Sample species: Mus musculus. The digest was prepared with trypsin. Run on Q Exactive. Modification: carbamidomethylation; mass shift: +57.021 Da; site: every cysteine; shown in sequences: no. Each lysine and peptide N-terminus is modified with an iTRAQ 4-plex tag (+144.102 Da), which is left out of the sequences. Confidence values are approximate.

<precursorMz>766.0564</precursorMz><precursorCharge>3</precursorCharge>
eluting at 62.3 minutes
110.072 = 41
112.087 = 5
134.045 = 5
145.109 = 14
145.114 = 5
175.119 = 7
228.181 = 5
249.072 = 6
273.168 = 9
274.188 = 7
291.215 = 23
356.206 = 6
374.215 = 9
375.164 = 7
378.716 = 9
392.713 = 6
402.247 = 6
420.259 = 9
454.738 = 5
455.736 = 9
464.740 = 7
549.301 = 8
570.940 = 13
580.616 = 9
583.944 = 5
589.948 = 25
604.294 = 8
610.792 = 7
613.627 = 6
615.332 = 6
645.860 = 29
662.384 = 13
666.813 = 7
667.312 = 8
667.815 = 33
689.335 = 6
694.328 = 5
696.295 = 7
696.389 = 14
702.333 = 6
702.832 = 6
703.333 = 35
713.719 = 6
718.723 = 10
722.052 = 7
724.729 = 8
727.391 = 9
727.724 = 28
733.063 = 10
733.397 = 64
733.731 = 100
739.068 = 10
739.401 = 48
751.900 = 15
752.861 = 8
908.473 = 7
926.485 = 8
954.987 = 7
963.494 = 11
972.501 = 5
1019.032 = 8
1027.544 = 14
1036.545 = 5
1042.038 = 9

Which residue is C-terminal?
Lysine, i.e. K.

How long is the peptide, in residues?
It contains 17 residues.

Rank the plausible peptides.
QTPRS[Phospho]PDSTANVRIEEK
Confidence: 0.90
Not ruled out: QT[Phospho]PRSPDSTANVRIEEK [0.05]
The site of the modification is ambiguous.

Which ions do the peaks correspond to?
R-NH3 immonium = 112.087; whole tag = 145.109; b1 = 273.168; y1-NH3 = 274.188; y1 = 291.215; b2-H2O = 356.206; b2 = 374.215; y2-H2O = 402.247; y2 = 420.259; b7-H3PO4++ = 454.738; y3 = 549.301; y10++ = 645.860; y4 = 662.384; b5-H3PO4 = 696.389; prec-H3PO4+++ = 733.397; prec-H3PO4+++ isotope = 733.731; y12++ = 751.900; b7-H3PO4 = 908.473

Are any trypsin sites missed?
2 found, after R4 and R13.